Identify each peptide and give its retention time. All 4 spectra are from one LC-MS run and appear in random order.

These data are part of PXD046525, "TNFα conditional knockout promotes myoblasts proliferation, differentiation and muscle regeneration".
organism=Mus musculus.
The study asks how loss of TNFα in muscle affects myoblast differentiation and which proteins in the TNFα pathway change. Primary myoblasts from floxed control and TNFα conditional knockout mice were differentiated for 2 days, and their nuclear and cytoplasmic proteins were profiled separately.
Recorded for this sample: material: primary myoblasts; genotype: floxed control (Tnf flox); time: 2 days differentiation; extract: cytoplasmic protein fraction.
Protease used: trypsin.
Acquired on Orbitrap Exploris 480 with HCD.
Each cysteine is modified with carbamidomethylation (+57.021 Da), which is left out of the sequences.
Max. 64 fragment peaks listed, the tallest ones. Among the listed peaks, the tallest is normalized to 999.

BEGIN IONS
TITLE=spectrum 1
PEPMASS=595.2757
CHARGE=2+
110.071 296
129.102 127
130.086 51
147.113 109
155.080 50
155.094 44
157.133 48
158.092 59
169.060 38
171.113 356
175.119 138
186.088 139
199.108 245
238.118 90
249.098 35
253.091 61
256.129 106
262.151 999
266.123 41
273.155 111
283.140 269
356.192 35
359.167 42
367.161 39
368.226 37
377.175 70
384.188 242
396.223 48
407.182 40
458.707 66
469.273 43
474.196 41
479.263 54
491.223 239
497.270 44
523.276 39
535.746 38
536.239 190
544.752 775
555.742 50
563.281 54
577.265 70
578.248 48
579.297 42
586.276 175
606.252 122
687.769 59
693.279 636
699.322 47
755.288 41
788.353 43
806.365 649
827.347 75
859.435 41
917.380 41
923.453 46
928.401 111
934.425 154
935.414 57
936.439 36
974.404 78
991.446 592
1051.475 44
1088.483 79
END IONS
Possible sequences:
* TPGQLSDNN(deam)SR | 98%
Peak assignments: 262.151 is y2 | 544.752 is y10++ | 806.365 is y7 | 693.279 is y6 | 991.446 is y9 | 171.113 is a2 | 283.140 is int. PGQ | 199.108 is b2 | 384.188 is b4 | 491.223 is y4 | 536.239 is y10-NH3++ | 586.276 is parent-H2O++ | 934.425 is y8 | 186.088 is int. GQ | 175.119 is y1 | 606.252 is y5 | 928.401 is b9 | 256.129 is b3 | 238.118 is b3-H2O | 377.175 is y3 | 458.707 is y8-H2O++ | 158.092 is y1-NH3 | 479.263 is b5-H2O | 155.080 is int. PG | 396.223 is int. PGQL | 699.322 is b7 | 497.270 is b5 | 788.353 is y7-H2O | 359.167 is y3-H2O | 474.196 is y4-NH3 | 367.161 is b4-NH3 | 535.746 is y10-H2O++ | 356.192 is a4
tR = 9.9 min

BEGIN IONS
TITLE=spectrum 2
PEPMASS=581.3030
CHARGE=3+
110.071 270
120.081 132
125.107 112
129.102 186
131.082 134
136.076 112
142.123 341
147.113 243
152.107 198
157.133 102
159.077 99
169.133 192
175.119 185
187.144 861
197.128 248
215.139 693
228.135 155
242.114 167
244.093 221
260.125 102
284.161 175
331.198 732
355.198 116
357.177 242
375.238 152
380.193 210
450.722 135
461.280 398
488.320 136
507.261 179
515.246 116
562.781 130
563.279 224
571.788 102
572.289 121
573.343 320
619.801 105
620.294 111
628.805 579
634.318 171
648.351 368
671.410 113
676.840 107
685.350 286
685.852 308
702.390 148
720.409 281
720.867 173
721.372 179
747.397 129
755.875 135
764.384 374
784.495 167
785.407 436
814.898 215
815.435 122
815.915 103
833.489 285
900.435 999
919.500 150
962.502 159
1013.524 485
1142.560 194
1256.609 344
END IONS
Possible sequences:
* LTSAINELN(deam)HCLSLR | 99%
Peak assignments: 900.435 is y7 | 187.144 is a2 | 215.139 is b2 | 628.805 is y10++ | 1013.524 is y8 | 785.407 is y6 | 764.384 is y13++ | 648.351 is y5 | 1256.609 is y10 | 685.852 is y11++ isotope | 685.350 is y11++ | 110.071 is Imm-H | 197.128 is b2-H2O | 357.177 is int. INE | 563.279 is y9-NH3++ | 244.093 is int. NE | 814.898 is y14++ | 1142.560 is y9 | 175.119 is y1 | 721.372 is y12++ isotope | 507.261 is y8++ | 284.161 is b3-H2O | 720.867 is y12++ | 242.114 is int. TSA-H2O | 228.135 is int. IN | 375.238 is y3 | 488.320 is y4 | 450.722 is y7++ | 755.875 is y13-NH3++ | 131.082 is int. SA-CO | 562.781 is y9-H2O++ | 572.289 is y9++ isotope | 355.198 is b4-H2O | 620.294 is y10-NH3++ | 676.840 is y11-NH3++ | 619.801 is y10-H2O++ | 571.788 is y9++ | 260.125 is int. TSA | 159.077 is int. SA
tR = 51.8 min

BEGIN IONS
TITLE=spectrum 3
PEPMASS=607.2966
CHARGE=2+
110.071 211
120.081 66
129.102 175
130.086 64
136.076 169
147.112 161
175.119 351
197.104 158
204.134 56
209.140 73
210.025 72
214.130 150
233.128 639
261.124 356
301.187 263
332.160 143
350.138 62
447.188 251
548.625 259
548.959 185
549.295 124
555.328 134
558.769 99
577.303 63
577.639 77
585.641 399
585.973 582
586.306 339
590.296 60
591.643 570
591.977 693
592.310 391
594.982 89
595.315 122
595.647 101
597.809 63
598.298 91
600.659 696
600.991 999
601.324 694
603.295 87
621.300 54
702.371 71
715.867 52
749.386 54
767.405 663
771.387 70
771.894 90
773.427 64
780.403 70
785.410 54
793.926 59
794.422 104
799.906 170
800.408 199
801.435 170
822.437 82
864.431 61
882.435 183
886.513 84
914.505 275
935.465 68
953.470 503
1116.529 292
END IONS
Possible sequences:
* PYADPDHASLK | 99%
Peak assignments: 767.405 is y7 | 233.128 is a2 | 953.470 is y9 | 261.124 is b2 | 1116.529 is y10 | 447.188 is b4 | 110.071 is Imm-H | 882.435 is y8 | 129.102 is y1-H2O | 136.076 is Imm-Y | 147.112 is y1 | 332.160 is b3 | 555.328 is y5 | 558.769 is y10++ | 598.298 is parent-H2O++ | 935.465 is y9-H2O | 130.086 is y1-NH3 | 864.431 is y8-H2O | 749.386 is y7-H2O | 621.300 is int. PDHASL
tR = 25.2 min

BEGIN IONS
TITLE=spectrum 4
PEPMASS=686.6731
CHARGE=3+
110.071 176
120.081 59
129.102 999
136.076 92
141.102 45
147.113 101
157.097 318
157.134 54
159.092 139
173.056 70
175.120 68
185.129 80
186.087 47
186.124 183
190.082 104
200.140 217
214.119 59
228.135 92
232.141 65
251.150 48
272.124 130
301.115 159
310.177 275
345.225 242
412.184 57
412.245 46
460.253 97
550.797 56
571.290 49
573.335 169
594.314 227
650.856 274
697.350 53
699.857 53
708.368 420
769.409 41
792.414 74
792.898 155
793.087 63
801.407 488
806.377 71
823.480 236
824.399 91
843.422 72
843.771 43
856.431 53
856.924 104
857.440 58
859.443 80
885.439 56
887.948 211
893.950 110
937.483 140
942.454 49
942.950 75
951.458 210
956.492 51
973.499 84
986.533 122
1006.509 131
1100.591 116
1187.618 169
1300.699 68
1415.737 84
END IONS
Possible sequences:
* GVDGQWDLSNYHLLDLGR | 99%
Peak assignments: 129.102 is a2 | 801.407 is y13++ | 708.368 is y12++ | 157.097 is b2 | 650.856 is y11++ | 345.225 is y3 | 823.480 is y7 | 594.314 is y10++ | 951.458 is y16++ | 110.071 is Imm-H | 1187.618 is y10 | 573.335 is y5 | 301.115 is int. DGQ | 792.898 is y13-NH3++ | 159.092 is Imm-W | 272.124 is b3 | 986.533 is y8 | 1100.591 is y9 | 893.950 is y15++ | 856.924 is y14-NH3++ | 460.253 is y4 | 136.076 is Imm-Y | 1415.737 is y12 | 942.950 is y16-NH3++ | 792.414 is y13-H2O++ | 173.056 is int. DG | 175.120 is y1 | 1300.699 is y11 | 232.141 is y2 | 885.439 is y15-NH3++ | 550.797 is y9++ | 856.431 is y14-H2O++ | 699.857 is y12-NH3++ | 942.454 is b17++ | 251.150 is int. HL | 186.087 is int. GQ | 412.245 is y7++
tR = 79.0 min